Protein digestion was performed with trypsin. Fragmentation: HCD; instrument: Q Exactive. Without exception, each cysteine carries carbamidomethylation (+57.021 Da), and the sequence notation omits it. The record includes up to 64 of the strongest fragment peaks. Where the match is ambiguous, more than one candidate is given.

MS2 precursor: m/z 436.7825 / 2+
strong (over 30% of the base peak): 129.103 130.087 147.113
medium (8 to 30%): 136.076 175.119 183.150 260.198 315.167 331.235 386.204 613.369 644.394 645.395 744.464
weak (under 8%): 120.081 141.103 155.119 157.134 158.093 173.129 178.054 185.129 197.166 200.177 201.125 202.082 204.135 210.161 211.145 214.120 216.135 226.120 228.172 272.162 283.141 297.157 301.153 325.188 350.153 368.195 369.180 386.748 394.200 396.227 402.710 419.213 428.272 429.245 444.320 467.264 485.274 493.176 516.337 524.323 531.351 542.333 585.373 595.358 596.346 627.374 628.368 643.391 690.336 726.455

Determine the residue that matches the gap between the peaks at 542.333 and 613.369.
The gap equals 71.036 and corresponds to alanine (A), which has a residue mass of 71.037.

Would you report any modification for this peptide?
No reportable modification.

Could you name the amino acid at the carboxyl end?
Residue: lysine (K).

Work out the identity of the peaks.
y1 = 147.113 | y2 = 260.198 | y3 = 331.235 | y4 = 444.320 | y5 = 531.351 | y6 = 645.395 | y7 = 744.464 | b2 = 228.172 | b4 = 429.245 | b5 = 542.333 | b6 = 613.369 | b7 = 726.455 | y1-H2O = 129.103 | y1-NH3 = 130.087 | y6-NH3 = 628.368 | b2-H2O = 210.161 | b2-NH3 = 211.145 | b3-NH3 = 325.188 | b5-H2O = 524.323 | b6-H2O = 595.358 | b6-NH3 = 596.346 | a2 = 200.177 | a6 = 585.373 | parent-NH3^2 = 428.272 | int(SIA) = 272.162 | int(VNS-H2O) = 283.141 | int(NSI-H2O) = 297.157 | int(VNS) = 301.153 | int(NSI) = 315.167 | int(NSIA) = 386.204

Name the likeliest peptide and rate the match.
KVNSIAIK 99%

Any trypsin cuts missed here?
Missed sites: 1, after K1.